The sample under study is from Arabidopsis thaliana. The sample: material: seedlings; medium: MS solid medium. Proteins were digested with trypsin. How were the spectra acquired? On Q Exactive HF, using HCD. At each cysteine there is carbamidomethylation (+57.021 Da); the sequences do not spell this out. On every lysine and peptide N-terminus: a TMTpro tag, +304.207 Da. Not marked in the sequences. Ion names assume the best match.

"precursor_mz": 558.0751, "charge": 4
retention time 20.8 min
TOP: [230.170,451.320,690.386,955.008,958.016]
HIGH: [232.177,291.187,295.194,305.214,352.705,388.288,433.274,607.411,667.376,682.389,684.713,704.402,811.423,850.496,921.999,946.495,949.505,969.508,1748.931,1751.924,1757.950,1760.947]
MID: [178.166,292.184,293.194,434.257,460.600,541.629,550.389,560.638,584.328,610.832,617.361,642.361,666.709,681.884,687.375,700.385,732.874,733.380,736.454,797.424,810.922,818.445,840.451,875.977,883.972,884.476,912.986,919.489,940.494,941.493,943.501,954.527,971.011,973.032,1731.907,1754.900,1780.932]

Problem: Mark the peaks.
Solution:
ion	m/z
b2^2+	295.194
tag ion	305.214
b3^2+	352.705
b1	433.274
y1	451.320
b6^3+	460.600
b8^3+	541.629
y2	550.389
b9^3+	560.638
y3	607.411
b5-NH3^2+	617.361
b6-NH3^2+	681.884
b3-NH3	687.375
b3	704.402
y4	736.454
b4	818.445
b9^2+	840.451
y5	850.496
b10-H2O	1760.947

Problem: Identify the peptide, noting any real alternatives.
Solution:
  QRDNKENEGVK	0.99

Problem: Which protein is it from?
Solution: 17.7 kDa class II heat shock protein (HSP17.7, O81822), residues 88 to 98.

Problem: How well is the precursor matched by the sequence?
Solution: A theoretical m/z of 558.0746 puts the error at +0.8 ppm.

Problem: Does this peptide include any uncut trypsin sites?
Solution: It contains 2, located after R2 and K5.